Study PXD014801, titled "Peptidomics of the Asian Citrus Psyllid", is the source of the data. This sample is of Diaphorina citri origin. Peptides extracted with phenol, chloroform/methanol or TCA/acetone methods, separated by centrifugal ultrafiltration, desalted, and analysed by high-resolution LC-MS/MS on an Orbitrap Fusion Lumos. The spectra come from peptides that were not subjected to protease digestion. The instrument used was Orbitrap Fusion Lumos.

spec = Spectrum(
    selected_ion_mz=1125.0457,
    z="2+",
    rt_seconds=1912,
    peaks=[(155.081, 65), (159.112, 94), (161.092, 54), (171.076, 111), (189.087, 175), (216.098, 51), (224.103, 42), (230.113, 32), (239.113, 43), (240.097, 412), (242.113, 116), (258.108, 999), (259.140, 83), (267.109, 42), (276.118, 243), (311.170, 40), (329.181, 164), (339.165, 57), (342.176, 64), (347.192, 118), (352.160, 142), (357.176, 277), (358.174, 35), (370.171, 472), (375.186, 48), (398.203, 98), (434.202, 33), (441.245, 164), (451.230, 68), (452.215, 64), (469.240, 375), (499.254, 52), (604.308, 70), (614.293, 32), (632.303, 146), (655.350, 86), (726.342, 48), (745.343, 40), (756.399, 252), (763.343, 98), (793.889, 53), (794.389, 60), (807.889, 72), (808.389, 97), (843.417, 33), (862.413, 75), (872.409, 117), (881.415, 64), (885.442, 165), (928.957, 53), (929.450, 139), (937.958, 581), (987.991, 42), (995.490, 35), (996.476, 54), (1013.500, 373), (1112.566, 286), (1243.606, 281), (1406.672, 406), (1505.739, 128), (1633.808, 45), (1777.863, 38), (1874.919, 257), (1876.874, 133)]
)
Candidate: TSSVPGSQVYMVQETRTHEI [0.99]
Chemical formula: C95H153N27O34S
Calculated mass: 2248.0794 Da
Precursor error: -1.1 ppm
Intensity explained: 75%
Cleavages seen: 15 of 19
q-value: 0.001
Organism: Diaphorina citri
Neutral mass: 2248.077 Da
Fragment annotation:
ion	m/z
y3	398.203
y4	499.254
y5	655.350
y6	756.399
y7	885.442
y8	1013.500
y9	1112.566
y10	1243.606
y11	1406.672
y12	1505.739
y13	1633.808
y15	1777.863
y16	1874.919
y16^2	937.958
b2	189.087
b3	276.118
b4	375.186
b9	843.417
y8-H2O	995.490
y8-NH3	996.476
y13-H2O^2	808.389
y16-H2O^2	928.957
y16-NH3^2	929.450
b2-H2O	171.076
b3-H2O	258.108
b4-H2O	357.176
b8-H2O	726.342
a2	161.092
a4	347.192
int. PG	155.081
int. SQ	216.098
int. PGS-H2O	224.103
int. TH	239.113
int. PGS	242.113
int. HE	267.109
int. PGSQ	370.171
int. PGSQV	469.240
int. PGSQVY	632.303